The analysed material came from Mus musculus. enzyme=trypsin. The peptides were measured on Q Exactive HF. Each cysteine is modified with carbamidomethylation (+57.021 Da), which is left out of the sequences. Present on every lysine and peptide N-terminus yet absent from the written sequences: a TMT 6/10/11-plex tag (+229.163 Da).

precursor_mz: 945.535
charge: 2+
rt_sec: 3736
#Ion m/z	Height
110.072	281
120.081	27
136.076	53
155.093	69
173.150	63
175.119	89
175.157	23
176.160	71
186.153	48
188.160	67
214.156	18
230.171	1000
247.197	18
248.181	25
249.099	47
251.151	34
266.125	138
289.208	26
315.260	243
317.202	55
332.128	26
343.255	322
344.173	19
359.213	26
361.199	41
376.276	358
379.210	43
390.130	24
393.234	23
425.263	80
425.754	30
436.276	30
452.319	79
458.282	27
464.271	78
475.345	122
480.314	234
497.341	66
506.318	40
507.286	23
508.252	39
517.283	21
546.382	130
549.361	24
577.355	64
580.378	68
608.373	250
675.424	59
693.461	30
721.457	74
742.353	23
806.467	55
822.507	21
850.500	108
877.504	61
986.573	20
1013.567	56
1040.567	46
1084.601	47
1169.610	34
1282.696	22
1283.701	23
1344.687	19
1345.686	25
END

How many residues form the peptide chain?
Peptide length = 12 residues.

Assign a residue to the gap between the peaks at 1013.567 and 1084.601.
Taking the difference yields 71.034, in agreement with alanine (A), residue mass 71.037.

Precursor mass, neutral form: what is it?
Multiplying (m/z − 1.00728) by 2 gives a neutral mass of 1889.055 Da.

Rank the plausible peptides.
IHQIEYAMEAVK
P(correct): 0.99

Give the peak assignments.
110.072: Imm-H
136.076: Imm-Y
230.171: whole tag
266.125: int. HQ
315.260: a1
332.128: int. AME
343.255: b1
376.276: y1
379.210: int. HQI
452.319: a2
475.345: y2
480.314: b2
507.286: b6^2
508.252: int. HQIE
546.382: y3
580.378: a3
608.373: b3
675.424: y4
693.461: a4
721.457: b4
806.467: y5
822.507: a5
850.500: b5
877.504: y6
1013.567: b6
1040.567: y7
1084.601: b7
1169.610: y8
1282.696: y9
1283.701: y9 13C
1344.687: b9
1345.686: b9 13C

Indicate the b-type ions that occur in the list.
b1, b2, b3, b4, b5, b6, b7 and b9.